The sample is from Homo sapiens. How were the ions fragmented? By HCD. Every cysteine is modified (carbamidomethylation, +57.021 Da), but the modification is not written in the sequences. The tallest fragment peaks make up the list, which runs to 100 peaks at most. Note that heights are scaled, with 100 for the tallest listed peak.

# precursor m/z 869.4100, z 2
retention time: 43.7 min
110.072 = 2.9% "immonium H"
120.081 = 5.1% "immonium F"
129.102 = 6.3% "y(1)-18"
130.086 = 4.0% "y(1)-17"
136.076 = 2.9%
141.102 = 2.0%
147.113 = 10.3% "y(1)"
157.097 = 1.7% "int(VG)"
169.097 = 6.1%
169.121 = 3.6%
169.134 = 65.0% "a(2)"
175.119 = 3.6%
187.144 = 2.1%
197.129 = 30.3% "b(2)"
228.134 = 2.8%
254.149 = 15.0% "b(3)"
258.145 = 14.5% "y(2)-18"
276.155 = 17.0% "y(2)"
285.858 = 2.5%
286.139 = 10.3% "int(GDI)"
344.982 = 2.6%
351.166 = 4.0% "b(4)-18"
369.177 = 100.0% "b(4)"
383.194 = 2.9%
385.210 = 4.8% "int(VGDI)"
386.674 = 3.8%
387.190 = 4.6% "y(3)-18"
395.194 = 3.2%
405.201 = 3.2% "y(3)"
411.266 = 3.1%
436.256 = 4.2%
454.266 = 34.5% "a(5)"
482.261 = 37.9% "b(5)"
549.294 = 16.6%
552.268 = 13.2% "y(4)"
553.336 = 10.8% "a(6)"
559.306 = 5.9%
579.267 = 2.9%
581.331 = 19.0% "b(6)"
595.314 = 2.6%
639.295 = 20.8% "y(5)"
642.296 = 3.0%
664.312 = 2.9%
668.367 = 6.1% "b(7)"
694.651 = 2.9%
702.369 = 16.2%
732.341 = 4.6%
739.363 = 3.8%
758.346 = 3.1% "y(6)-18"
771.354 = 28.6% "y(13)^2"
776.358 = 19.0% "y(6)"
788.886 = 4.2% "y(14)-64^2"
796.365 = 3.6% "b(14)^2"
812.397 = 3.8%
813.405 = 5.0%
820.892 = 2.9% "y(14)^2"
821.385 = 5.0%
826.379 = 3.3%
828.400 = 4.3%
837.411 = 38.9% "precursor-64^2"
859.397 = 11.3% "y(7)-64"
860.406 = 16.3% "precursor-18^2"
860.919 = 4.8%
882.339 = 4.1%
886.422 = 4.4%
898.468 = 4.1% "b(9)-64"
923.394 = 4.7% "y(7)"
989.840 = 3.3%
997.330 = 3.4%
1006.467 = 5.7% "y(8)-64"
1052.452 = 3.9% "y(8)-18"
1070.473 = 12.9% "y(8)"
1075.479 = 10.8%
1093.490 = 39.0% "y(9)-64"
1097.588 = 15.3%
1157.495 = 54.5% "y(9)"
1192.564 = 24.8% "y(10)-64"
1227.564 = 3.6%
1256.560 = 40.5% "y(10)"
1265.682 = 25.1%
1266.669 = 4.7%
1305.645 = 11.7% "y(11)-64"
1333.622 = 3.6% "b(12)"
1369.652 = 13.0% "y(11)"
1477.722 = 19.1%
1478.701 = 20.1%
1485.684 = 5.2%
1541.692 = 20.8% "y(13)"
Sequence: PVGDIVSFM(+15.99)HSFEEK (prob. 99%)
Molecular formula: C78H116N18O25S; Monoisotopic mass: 1736.8080 Da; Error: -1.5 ppm; Bonds covered: 14 of 14; Organism: Homo sapiens; Measured neutral mass: 1736.805 Da; Residues the ladder does not order: none